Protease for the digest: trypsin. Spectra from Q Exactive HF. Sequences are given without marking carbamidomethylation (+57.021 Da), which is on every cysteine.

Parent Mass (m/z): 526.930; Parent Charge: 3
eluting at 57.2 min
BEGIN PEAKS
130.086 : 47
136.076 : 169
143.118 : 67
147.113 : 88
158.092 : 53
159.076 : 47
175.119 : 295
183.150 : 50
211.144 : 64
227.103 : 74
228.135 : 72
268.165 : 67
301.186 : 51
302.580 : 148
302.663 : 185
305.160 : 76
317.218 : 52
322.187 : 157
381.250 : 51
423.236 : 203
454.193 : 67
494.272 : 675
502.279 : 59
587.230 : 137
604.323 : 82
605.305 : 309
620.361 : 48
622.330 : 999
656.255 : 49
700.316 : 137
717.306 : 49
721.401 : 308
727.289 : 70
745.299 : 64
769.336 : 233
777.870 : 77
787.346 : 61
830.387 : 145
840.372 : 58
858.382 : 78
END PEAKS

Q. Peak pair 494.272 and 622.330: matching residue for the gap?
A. The step is 128.058; glutamine (Q) has residue mass 128.059 and matches it.

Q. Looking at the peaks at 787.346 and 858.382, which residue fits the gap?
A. The gap equals 71.036 and corresponds to alanine (A), which has a residue mass of 71.037.

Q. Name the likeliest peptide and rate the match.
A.
1) LPESGTDSAVQATFR: high

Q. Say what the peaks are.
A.
- y1-NH3, 158.092
- internal-GT, 159.076
- y1, 175.119
- a2, 183.150
- b2, 211.144
- internal-PE, 227.103
- internal-VQ, 228.135
- y5-H2O(2+), 302.663
- y2-NH3, 305.160
- y2, 322.187
- y3, 423.236
- y4, 494.272
- internal-PESGTD, 587.230
- y5-H2O, 604.323
- y5-NH3, 605.305
- y5, 622.330
- b7, 700.316
- y6, 721.401
- b8-H2O, 769.336
- b8, 787.346
- a9, 830.387
- b9-H2O, 840.372
- b9, 858.382

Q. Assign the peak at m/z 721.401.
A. m/z 721.401 is y6: the last 6 residues (VQATFR), charge 1+.

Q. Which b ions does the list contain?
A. b2, b7, b8 and b9.

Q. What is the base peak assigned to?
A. The ion observed at m/z 622.330 is y5. It represents the last 5 residues (QATFR), charge 1+.